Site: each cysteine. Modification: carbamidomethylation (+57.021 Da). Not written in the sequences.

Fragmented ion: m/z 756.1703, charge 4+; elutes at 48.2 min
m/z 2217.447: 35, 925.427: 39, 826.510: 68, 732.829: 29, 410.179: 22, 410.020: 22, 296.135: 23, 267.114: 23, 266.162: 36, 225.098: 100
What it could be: {"SHANIGTIGHVDHGKTTLTAAITTVLHKK": "weak"}
Observed mass: 3020.652 Da
Peaks accounted for:
* 225.098 = b2
* 266.162 = internal HK
* 296.135 = b3
* 410.179 = b4
* 826.510 = y7

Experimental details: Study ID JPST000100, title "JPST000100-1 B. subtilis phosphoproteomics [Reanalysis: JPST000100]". The sample material stems from Bacillus subtilis. Conditions of this sample: extract: phosphopeptide enrichment. Digest: trypsin. Source instrument: TripleTOF 5600.